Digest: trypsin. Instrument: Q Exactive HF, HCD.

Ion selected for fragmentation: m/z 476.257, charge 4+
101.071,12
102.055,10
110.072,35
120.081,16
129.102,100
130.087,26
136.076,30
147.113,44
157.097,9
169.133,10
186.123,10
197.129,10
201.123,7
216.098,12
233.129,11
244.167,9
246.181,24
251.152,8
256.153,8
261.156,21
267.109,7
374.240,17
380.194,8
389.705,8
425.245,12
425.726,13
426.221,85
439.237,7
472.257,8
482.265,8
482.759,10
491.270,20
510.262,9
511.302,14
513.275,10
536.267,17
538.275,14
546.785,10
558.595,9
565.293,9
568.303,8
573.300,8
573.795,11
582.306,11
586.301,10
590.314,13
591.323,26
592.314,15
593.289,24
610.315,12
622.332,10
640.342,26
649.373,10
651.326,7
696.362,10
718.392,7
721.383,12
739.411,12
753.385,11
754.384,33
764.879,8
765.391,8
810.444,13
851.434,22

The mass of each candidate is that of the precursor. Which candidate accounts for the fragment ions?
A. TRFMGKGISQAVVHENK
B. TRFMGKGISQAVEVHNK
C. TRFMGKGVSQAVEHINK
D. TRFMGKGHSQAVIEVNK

Answer: C
b and y ions matched to peaks: 7 for A, 7 for B, 21 for C and 7 for D.

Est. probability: 0.99
Assignments:
y1-18: 129.102
y1: 147.113
imm(H): 110.072
y11^2: 591.323
y1-17: 130.087
y5: 640.342
b5: 593.289
y2: 261.156
b4: 536.267
y3: 374.240
imm(F): 120.081
y4: 511.302
b10-17^2: 538.275
y7: 810.444
y6: 739.411
int(SQ): 216.098
b6: 721.383
imm(Q): 101.071
b11^2: 582.306
b11-17^2: 573.795
imm(E): 102.055
b13^2: 696.362
b10^2: 546.785
y9^2: 513.275
int(GK): 186.123
y5-18: 622.332
b9^2: 482.759
a5: 565.293
int(GV): 157.097
b14^3: 510.262
y4^2: 256.153
b11-18^2: 573.300
b7^2: 389.705
b14^2: 764.879
int(HI): 251.152
int(EHI): 380.194
int(EH): 267.109
b8^2: 439.237